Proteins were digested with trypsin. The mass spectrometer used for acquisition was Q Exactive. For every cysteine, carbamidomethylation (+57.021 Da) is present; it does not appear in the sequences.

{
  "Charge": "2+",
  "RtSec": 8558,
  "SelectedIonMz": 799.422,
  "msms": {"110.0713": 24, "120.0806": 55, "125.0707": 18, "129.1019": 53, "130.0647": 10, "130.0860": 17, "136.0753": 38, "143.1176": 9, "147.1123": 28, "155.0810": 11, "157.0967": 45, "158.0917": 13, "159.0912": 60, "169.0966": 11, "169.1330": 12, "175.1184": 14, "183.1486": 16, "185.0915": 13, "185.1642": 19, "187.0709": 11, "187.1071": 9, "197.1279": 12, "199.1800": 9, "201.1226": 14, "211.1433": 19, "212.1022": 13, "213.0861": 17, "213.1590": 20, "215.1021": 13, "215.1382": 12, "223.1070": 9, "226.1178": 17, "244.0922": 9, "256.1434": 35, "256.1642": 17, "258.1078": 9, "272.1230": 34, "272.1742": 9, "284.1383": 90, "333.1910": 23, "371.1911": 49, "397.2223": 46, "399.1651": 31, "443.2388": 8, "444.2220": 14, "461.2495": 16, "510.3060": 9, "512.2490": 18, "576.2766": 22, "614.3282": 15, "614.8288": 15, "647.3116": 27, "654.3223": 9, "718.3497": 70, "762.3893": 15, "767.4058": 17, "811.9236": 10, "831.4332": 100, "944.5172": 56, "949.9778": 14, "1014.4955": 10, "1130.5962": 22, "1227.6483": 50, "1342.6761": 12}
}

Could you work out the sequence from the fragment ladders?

The precursor at m/z 799.422, charge 2+, has a neutral mass of 1596.829 Da.

The y ladder begins at 19.018 (water plus a proton) and is read from the C-terminus:
y1 147.1123: +128.0945 = K
y2 333.1910: +186.0787 = W
y3 461.2495: +128.0585 = Q
y4 576.2766: +115.0271 = D
y5 647.3116: +71.0350 = A
y6 718.3497: +71.0381 = A
y7 831.4332: +113.0835 = L/I
y8 944.5172: +113.0840 = L/I
y9 1130.5962: +186.0790 = W
y10 1227.6483: +97.0521 = P
y11 1342.6761: +115.0278 = D
Difference between MH+ and the last y ion: 255.16 = possibly R + V

b ions in order from the N-terminus, measured from a proton (1.007):
b ion 157.0967: +156.0894 = possibly R, or G + V
b ion 256.1642: +99.0675 = V
b ion 371.1911: +115.0269 = D
b ion 654.3223: +283.1312 = possibly P + W
b ion 767.4058: +113.0835 = L/I

Result: {156.0894}VDPWLLAADQWK, incomplete where a mass is shown. L = Leu or Ile.

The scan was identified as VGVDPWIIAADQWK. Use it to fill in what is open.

VG accounts for the 156.0894 gap (calc. 156.090).
Calculated mass 1596.830 Da; observed 1596.829 Da.

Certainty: near certain
Explained peaks: a2 129.1019; y1-NH3 130.0860; y1 147.1123; b2 157.0967; immonium W 159.0912; int. DP-CO 185.0915; int. AD 187.0709; int. VD-CO 187.1071; int. DP 213.0861; int. VD 215.1021; int. DQ 244.0922; int. PW-CO 256.1434; b3 256.1642; int. AAD 258.1078; int. GVD 272.1230; int. PW 284.1383; y2 333.1910; b4 371.1911; int. PWI 397.2223; int. DPW 399.1651; y3-H2O 443.2388; y3-NH3 444.2220; y3 461.2495; int. PWII 510.3060; int. DPWI 512.2490; y4 576.2766; y10++ 614.3282; y10++ isotope 614.8288; y5 647.3116; b6 654.3223; y6 718.3497; b7 767.4058; y7 831.4332; y8 944.5172; y9 1130.5962; y10 1227.6483; y11 1342.6761